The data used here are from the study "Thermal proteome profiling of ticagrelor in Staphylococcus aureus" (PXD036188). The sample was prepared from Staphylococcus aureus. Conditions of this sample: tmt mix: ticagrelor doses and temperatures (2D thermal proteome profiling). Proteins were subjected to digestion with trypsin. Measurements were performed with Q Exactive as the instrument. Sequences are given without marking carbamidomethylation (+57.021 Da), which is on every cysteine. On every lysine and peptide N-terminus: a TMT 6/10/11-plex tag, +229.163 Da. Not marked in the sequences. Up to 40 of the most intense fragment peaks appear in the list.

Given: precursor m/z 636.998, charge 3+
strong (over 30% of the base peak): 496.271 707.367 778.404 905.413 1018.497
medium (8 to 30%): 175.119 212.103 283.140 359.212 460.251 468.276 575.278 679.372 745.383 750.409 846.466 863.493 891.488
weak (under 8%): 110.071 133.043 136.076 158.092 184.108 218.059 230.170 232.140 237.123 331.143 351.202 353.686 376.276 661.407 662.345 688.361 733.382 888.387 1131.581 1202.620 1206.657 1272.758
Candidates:
* EHPNAIICGIDEVGR | secure
Intensity explained: 90% | Bonds covered: 12 of 14 | From protein: Ribonuclease HII (rnhB, P66675) | Order not fixed by the main ion series: P3-N4, E12-V13
Assignments:
ion	m/z
b5+	778.404
b4+	707.367
b2+	496.271
y8+	905.413
y9+	1018.497
y7+	745.383
int PNA	283.140
y4+	460.251
a4+	679.372
b6+	891.488
a6+	863.493
int PN	212.103
b1+	359.212
a5+	750.409
a2+	468.276
y5+	575.278
y1+	175.119
y10+	1131.581
y8-NH3+	888.387
intact tag	230.170
immonium H	110.071
y11+	1202.620
y6+	688.361
int ICG	331.143
int PN-CO	184.108
y2+	232.140
immonium C(cam)	133.043
y1-NH3+	158.092
int CG	218.059